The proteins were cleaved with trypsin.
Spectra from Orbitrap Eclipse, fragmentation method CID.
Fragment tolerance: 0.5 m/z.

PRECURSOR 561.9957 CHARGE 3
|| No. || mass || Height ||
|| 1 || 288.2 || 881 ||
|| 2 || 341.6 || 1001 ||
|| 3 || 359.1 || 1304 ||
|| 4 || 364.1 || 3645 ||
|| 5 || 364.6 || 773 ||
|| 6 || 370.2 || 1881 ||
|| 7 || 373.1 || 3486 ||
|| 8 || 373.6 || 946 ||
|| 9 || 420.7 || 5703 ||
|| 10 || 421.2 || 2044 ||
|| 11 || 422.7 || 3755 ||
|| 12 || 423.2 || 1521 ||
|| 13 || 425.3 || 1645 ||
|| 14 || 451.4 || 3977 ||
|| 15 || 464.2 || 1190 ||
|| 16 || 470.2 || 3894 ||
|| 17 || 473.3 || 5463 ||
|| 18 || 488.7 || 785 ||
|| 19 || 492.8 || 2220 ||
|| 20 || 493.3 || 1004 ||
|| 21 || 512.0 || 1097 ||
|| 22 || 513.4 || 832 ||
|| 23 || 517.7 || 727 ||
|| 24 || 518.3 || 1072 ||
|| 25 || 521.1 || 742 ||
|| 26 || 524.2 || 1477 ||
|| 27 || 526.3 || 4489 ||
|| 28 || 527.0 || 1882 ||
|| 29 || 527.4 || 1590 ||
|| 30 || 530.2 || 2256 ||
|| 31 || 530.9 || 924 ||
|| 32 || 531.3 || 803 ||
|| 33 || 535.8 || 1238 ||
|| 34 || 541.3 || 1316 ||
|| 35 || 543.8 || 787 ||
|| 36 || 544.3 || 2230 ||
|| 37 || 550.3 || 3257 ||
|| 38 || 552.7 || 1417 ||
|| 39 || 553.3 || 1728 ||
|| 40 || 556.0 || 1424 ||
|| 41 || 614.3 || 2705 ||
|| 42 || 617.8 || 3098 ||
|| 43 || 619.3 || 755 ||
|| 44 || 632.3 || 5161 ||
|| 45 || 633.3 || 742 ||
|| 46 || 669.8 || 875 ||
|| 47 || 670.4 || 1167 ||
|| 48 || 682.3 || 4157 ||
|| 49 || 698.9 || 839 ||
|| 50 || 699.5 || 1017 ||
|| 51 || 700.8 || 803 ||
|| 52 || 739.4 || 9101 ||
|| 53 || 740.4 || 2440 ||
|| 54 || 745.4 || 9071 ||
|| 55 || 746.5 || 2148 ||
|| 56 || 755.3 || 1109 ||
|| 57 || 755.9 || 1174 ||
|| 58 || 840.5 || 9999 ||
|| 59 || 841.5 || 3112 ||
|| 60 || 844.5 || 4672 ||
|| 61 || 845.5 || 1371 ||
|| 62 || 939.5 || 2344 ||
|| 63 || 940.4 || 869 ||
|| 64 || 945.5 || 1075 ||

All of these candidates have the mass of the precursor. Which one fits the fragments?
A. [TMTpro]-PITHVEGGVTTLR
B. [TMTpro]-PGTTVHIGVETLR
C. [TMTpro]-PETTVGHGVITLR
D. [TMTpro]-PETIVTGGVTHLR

D - [TMTpro]-PETIVTGGVTHLR.

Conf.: 99%
Marked peaks: y2 (288.2); y6²⁺ (341.6); y7²⁺ (370.2); y8²⁺ (420.7); y3 (425.3); y9²⁺ (470.2); b6²⁺ (473.3); b7-H2O²⁺ (492.8); b8-H2O²⁺ (521.1); y4 (526.3); y10²⁺ (527.0); b8²⁺ (530.2); parent-H2O³⁺ (556.0); b3-H2O (614.3); b3 (632.3); b3 13C (633.3); y6 (682.3); b11²⁺ (698.9); y7 (739.4); y7 13C (740.4); b4 (745.4); b4 13C (746.5); b12²⁺ (755.3); y8 (840.5); y8 13C (841.5); b5 (844.5); b5 13C (845.5); y9 (939.5); y9 13C (940.4); b6 (945.5)